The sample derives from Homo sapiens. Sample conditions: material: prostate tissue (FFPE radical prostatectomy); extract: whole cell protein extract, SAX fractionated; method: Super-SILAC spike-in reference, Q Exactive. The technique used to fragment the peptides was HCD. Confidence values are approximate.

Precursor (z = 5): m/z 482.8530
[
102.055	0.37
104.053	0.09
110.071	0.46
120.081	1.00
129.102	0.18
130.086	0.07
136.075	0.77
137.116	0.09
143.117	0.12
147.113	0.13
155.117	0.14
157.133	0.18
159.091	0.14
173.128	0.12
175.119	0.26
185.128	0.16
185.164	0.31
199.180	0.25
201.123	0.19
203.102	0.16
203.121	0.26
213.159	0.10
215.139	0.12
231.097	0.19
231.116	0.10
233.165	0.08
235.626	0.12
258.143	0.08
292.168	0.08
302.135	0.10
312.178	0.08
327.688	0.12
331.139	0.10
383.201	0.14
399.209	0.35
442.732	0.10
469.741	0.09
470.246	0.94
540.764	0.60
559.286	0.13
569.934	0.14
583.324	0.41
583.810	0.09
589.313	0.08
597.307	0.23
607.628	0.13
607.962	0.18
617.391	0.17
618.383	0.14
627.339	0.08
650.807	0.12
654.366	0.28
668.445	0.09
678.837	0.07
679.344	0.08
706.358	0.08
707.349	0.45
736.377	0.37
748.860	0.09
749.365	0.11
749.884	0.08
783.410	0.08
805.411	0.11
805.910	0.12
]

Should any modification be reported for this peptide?
Negative.

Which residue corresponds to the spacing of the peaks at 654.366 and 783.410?
The separation is 129.044, consistent with glutamate (E) at residue mass 129.043.

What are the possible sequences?
LSTHYNLHNLYGLTEAIASHR
Match probability: 99%
Other contenders: -

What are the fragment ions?
immonium E (102.055) | immonium H (110.071) | immonium Y (136.075) | int(AI-CO) (157.133) | a2 (173.128) | y1 (175.119) | int(AI) (185.128) | b2 (201.123) | int(TE-CO) (203.102) | int(LT) (215.139) | int(TE) (231.097) | y4(2+) (235.626) | y5(2+) (292.168) | int(TEA) (302.135) | y2 (312.178) | y6(2+) (327.688) | y7-H2O(2+) (383.201) | y3 (399.209) | y8(2+) (442.732) | y4 (470.246) | b9(2+) (540.764) | b10(2+) (597.307) | y6 (654.366) | b11(2+) (678.837) | b11(2+) M+1 (679.344) | b12(2+) (707.349) | y7 (783.410) | b14-H2O(2+) (805.411) | b14-H2O(2+) M+1 (805.910)

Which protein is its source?
Lysosomal alpha-glucosidase (GAA, P10253), residues 565 to 585.